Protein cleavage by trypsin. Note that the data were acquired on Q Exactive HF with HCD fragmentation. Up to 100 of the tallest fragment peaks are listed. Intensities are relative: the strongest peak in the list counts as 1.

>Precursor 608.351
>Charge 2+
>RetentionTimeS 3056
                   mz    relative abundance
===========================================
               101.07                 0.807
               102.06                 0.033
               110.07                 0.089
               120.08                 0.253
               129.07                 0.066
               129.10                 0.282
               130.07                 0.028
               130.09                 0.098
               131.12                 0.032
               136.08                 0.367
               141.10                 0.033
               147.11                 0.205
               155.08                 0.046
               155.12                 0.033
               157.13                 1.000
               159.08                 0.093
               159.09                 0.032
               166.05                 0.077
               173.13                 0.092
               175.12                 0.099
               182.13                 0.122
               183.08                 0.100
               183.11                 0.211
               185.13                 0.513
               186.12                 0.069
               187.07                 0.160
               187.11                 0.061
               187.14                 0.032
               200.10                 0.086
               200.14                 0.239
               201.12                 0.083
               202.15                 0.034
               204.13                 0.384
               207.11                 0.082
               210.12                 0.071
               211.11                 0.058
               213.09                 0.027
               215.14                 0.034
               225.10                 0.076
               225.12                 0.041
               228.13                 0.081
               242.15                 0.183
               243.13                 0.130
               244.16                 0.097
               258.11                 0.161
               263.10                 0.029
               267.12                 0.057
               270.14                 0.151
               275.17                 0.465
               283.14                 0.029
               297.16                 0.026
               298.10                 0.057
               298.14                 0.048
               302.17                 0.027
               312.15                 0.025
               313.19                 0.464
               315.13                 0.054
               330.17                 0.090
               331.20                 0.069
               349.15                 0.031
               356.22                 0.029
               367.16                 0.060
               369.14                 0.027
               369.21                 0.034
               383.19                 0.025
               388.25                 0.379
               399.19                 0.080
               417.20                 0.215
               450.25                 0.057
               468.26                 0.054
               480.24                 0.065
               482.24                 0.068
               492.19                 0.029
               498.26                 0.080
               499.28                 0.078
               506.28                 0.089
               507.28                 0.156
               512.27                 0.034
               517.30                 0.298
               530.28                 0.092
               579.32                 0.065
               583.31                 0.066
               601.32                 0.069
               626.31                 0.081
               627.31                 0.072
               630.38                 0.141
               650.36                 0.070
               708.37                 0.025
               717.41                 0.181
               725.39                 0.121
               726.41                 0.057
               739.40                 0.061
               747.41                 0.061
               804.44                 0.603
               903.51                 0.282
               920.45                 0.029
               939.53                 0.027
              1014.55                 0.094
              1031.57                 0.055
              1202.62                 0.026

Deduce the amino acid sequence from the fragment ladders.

The precursor ion (m/z 608.351, charge 2+) has a neutral mass of 1214.687 Da.

The y ions, taken from the C-terminus, build up from water plus a proton (19.018):
y1 147.11: +128.09 = K
y2 204.13: +57.02 = G
y3 275.17: +71.04 = A
y4 388.25: +113.08 = L/I
y5 517.30: +129.05 = E
y6 630.38: +113.08 = L/I
y7 717.41: +87.03 = S
y8 804.44: +87.03 = S
y9 903.51: +99.07 = V
y10 1031.57: +128.06 = Q
Spacing between the final y ion and MH+: 184.12 = tentatively A + L/I, order unknown

b ions, from the N-terminus, starting at a proton (1.007):
b2 185.13: +184.12 = tentatively A + L/I, order unknown
b3 313.19: +128.06 = Q
b? 499.28: +186.09 = tentatively W, or S + V, order unknown

These steps get as far as [184.12 Da]QVSSLELAGK, leaving the gaps open. Leu and Ile weigh the same, so both are written L.

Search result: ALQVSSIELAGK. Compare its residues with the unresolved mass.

AL accounts for the 184.12 gap (calc. 184.121).
Whole peptide: calculated 1214.687 Da, measured 1214.687.

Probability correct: 0.99
Fragment annotation: 101.07 immonium Q; 102.06 immonium E; 129.07 int AG; 129.10 y1-H2O; 130.09 y1-NH3; 147.11 y1; 157.13 a2; 173.13 int SI-CO; 183.11 int SI-H2O; 185.13 b2; 186.12 y2-H2O; 187.11 y2-NH3; 200.14 int QV-CO; 201.12 int SI; 204.13 y2; 215.14 int IE-CO; 225.12 int IE-H2O; 228.13 int QV; 242.15 int LQ; 243.13 int IE; 275.17 y3; 312.15 int SIE-H2O; 313.19 b3; 330.17 int SIE; 388.25 y4; 417.20 int SSIE; 499.28 b5; 507.28 y10-H2O(2+); 517.30 y5; 630.38 y6; 717.41 y7; 804.44 y8; 903.51 y9; 1014.55 y10-NH3; 1031.57 y10
Likely also present: AQDAAYFDTLGTVHSPK (3+, m/z 607.63): 200.10 b2; 244.16 y2; 315.13 b3; 331.20 y3; 468.26 y4; 725.39 y7; 939.53 y9